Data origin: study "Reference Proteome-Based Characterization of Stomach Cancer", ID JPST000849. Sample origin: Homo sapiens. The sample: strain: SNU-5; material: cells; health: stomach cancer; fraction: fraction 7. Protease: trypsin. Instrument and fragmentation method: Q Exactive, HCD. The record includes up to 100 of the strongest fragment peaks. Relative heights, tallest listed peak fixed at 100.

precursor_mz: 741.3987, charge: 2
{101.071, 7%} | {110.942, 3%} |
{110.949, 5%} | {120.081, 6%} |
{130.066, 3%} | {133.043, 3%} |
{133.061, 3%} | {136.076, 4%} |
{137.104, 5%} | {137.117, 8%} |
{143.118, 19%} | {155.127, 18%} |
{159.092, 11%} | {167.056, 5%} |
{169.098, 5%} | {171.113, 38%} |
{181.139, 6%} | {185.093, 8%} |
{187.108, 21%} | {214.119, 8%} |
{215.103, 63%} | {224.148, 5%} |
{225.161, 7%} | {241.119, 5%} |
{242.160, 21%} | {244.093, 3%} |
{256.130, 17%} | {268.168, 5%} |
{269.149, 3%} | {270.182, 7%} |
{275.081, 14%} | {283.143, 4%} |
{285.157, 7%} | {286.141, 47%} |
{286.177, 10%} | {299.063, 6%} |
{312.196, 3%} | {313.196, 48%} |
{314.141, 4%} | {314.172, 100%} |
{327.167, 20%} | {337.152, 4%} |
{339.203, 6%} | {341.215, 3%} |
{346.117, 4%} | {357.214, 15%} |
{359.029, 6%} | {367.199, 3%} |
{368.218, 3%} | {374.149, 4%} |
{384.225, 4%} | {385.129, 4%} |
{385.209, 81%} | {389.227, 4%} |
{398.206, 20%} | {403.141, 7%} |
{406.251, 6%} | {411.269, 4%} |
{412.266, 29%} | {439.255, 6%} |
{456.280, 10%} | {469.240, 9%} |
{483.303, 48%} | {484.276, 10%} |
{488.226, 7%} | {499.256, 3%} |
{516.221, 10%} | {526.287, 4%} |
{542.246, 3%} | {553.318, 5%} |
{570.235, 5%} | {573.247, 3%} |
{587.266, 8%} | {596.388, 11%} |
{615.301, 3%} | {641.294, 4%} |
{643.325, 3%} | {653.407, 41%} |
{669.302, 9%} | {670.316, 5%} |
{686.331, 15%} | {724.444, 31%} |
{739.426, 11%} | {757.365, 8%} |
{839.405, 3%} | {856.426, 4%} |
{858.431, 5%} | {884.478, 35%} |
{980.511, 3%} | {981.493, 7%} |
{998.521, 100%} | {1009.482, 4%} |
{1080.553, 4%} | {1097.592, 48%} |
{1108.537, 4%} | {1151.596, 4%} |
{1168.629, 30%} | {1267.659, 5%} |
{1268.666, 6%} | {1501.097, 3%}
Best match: VDVAVNC[Carbamidomethyl]AGIAVASK[Label:13C(6)15N(2)]
Match confidence: 99%
Other possibilities: -
Mods: carbamidomethylation on C7 and a heavy SILAC label on K15
Chemical formula: C56[13C]6H108N16[15N]2O21S
Intensity explained: 72%
Cleavages seen: 13 of 14
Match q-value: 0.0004
Source protein: 3-hydroxyacyl-CoA dehydrogenase type-2 (HSD17B10, Q99714)
Neutral mass: 1480.783 Da
Order taken from the database: V1-D2
Marked peaks: [(133.04, "Imm-C(cam)"), (137.12, "y1-H2O+"), (143.12, "VA-CO internal"), (155.13, "y1+"), (171.11, "VA internal"), (187.11, "a2+"), (214.12, "VN internal"), (215.10, "b2+"), (224.15, "y2-H2O+"), (242.16, "y2+"), (270.18, "VAV internal"), (275.08, "NC[Carbamidomethyl] internal"), (285.16, "AVN internal"), (286.14, "DVA internal"), (286.18, "a3+"), (313.20, "y3+"), (314.17, "b3+"), (346.12, "NC[Carbamidomethyl]A internal"), (357.21, "a4+"), (367.20, "b4-H2O+"), (374.15, "VNC[Carbamidomethyl] internal"), (384.23, "VAVN internal"), (385.21, "b4+"), (403.14, "NC[Carbamidomethyl]AG internal"), (412.27, "y4+"), (456.28, "a5+"), (483.30, "y5+"), (484.28, "b5+"), (596.39, "y6+"), (653.41, "y7+"), (724.44, "y8+"), (884.48, "y9+"), (980.51, "y10-H2O+"), (981.49, "b10-H2O+"), (998.52, "y10+"), (1080.55, "y11-NH3+"), (1097.59, "y11+"), (1151.60, "b12-H2O+"), (1168.63, "y12+")]